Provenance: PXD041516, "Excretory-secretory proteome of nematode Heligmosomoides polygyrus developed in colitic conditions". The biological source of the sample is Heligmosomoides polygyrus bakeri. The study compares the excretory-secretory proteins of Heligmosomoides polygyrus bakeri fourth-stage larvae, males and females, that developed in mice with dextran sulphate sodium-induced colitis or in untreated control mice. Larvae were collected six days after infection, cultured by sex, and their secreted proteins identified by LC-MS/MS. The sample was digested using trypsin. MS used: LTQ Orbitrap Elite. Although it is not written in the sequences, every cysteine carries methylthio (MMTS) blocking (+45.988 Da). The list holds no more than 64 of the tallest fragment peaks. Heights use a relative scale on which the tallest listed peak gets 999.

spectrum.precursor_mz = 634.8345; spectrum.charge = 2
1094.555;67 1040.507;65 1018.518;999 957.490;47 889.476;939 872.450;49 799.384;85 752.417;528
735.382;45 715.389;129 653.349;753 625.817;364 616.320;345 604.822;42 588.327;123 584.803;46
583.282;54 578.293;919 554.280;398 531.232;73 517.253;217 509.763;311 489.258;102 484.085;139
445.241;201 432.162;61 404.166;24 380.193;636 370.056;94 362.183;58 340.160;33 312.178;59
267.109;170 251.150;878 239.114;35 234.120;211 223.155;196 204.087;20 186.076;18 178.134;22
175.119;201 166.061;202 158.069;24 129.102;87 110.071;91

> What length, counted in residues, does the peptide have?
Length: 11 residues.

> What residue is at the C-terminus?
Arginine, R.

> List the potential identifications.
LHEHVVGNAHR 0.99

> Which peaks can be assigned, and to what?
110.071,H immonium
175.119,y1
223.155,a2
239.114,int HE-CO
251.150,b2
267.109,int HE
312.178,y2
362.183,b3-H2O
380.193,b3
404.166,int HEH
445.241,y8++
489.258,a4
509.763,y9++
517.253,b4
554.280,y5
578.293,y10++
588.327,a5
616.320,b5
653.349,y6
715.389,b6
752.417,y7
872.450,y8-NH3
889.476,y8
957.490,b9
1018.518,y9
1094.555,b10

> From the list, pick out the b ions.
b2, b3, b4, b5, b6, b9 and b10.

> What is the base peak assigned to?
You are looking at y9 at m/z 1018.518, which corresponds to the last 9 residues (EHVVGNAHR), charge 1+.

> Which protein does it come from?
AP_endonuc_2 domain-containing protein (HPBE_LOCUS26394, A0A183GUM5), residues 68 to 78.

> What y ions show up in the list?
y1, y2, y5, y6, y7, y8, y9 and y10.